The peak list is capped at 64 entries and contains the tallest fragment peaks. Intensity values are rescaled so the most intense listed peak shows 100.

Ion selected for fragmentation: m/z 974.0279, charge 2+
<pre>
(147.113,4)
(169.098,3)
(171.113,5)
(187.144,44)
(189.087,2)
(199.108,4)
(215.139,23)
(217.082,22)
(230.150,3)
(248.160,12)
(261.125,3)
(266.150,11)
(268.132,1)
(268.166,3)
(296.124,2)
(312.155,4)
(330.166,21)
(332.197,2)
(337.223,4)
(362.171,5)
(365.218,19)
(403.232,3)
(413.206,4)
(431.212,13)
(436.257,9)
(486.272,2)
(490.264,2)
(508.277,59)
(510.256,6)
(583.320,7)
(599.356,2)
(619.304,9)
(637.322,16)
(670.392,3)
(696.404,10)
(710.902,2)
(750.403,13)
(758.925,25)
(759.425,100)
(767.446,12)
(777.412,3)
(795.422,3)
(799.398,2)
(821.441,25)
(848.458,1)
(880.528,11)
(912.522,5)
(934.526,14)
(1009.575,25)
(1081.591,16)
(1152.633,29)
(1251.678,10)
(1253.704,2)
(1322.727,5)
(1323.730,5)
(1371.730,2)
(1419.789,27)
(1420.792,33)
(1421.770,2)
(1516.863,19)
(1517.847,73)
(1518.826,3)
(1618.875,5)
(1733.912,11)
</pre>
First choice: TLDTPPAVAFIAIEPYTK
Reliability: confident
Next best: none in contention
Calculated monoisotopic mass: 1946.0401 Da; Precursor mass error: +0.6 ppm; Explained intensity: 63%; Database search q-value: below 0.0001; Protein's organism: Sordaria macrospora; Neutral mass: 1946.041 Da; Residues the ladder does not order: T1-L2, A7-V8, P15-Y16
Matched peaks: 147.113: y1; 169.098: internal-PA; 171.113: internal-AV; 187.144: a2; 189.087: internal-DT-CO; 199.108: internal-TP; 215.139: b2; 217.082: internal-DT; 230.150: y2-H2O; 248.160: y2; 261.125: internal-PY; 266.150: internal-PPA; 268.166: internal-PAV; 312.155: b3-H2O; 330.166: b3; 332.197: internal-AFI; 362.171: internal-PYT; 365.218: internal-PPAV; 403.232: internal-AFIA; 413.206: b4-H2O; 431.212: b4; 436.257: internal-PPAVA; 486.272: internal-PAVAF; 490.264: y4-H2O; 508.277: y4; 510.256: b5-H2O; 599.356: internal-PAVAFI; 619.304: y5-H2O; 637.322: y5; 750.403: y6; 758.925: y14++; 777.412: b8-H2O; 795.422: b8; 821.441: y7; 848.458: b9-H2O; 934.526: y8; 1081.591: y9; 1152.633: y10; 1322.727: y12; 1323.730: y12 isotope; 1419.789: y13; 1420.792: y13 isotope; 1421.770: b14-H2O; 1518.826: b15-H2O

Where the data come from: This sample is of Sordaria macrospora origin. Sample conditions: strain: R19027 (wild type); genotype: wild type; genome: PRJNA391581; material: mycelium; time: 7 days; medium: BMM liquid medium; method: trypsin digestion, pH 8. Protein digestion was performed with trypsin.